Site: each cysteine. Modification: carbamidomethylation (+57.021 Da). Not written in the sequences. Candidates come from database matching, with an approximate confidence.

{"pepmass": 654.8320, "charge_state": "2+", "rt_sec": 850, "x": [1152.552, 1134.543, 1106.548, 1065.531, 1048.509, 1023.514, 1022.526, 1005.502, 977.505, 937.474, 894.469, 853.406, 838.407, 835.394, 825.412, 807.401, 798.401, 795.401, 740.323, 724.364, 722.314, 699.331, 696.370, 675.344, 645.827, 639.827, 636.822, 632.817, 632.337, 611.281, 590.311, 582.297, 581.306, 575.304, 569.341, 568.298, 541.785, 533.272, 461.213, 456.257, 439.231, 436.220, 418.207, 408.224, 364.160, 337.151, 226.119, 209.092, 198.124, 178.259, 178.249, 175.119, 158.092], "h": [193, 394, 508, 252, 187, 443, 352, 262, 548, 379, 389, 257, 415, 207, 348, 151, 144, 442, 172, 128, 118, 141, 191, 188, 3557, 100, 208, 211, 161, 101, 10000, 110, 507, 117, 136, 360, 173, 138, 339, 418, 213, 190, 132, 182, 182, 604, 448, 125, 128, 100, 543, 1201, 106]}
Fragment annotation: -
First choice: no confident match
Neutral mass: 1307.649 Da

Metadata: Taxonomy: Homo sapiens. Sample details: material: blood plasma IgG; clinical group: healthy control. Digest: trypsin. Mass spectrometer: Orbitrap Fusion Lumos. Fragmentation method: HCD.